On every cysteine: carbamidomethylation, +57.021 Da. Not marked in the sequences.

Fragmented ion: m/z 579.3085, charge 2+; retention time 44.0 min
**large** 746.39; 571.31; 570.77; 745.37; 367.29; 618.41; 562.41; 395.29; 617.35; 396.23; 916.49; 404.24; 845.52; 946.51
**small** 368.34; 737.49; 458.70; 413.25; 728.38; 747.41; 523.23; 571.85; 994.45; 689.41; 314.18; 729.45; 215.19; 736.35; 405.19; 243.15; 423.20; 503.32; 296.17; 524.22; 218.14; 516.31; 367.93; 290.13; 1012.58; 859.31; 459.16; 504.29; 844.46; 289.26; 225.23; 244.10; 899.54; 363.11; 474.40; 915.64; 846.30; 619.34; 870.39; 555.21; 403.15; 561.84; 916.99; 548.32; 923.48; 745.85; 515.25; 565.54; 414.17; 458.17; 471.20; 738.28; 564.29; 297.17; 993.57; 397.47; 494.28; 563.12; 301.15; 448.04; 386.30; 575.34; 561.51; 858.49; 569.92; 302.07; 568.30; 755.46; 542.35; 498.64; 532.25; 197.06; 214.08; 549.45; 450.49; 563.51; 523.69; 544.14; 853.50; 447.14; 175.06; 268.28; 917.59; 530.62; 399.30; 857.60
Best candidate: ELAVQNVDAAK
Confidence: high
Other possibilities: -
Chemical formula: C49H84N14O18 | Share of listed intensity explained: 34% | From protein: Dynein light chain (AB1Y20_006962, A0AB34J2A3) | Location: 51-61 | Precursor neutral mass: 1156.602 Da | Order not shown by the fragments: E1-L2, A10-K11
Annotation: 570.77 -> prec-H2O(2+), 745.37 -> y7, 395.29 -> b4-H2O, 617.35 -> y6, 404.24 -> y4, 737.49 -> b7-NH3, 413.25 -> b4, 728.38 -> y7-NH3, 523.23 -> b5-H2O, 994.45 -> b10-NH3, 314.18 -> b3, 215.19 -> a2, 736.35 -> b7-H2O, 243.15 -> b2, 423.20 -> y8(2+), 503.32 -> y5, 296.17 -> b3-H2O, 218.14 -> y2, 844.46 -> y8, 289.26 -> y3, 923.48 -> b9-NH3, 414.17 -> b4 M+1, 993.57 -> b10-H2O, 386.30 -> y4-H2O

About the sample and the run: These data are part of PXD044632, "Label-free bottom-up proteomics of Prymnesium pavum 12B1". Derived from Prymnesium parvum. Bottom-up label-free proteomics of the haptophyte alga Prymnesium parvum strain 12B1, aimed at finding tryptic peptides that confirm expression of the putative giant PKZILLA polyketide synthase proteins. One cell pellet was digested and injected three times as technical replicates. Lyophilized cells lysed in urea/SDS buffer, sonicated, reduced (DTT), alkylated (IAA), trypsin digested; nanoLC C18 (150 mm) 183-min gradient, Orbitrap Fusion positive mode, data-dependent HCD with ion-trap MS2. Sample conditions: strain: 12B1; material: lyophilized cell pellet; extract: tryptic peptides (urea/SDS lysate). Peptides were generated by digestion with trypsin. Instrument: Orbitrap Fusion (fragmentation by CID). Fragment m/z values are accurate only to about 0.5.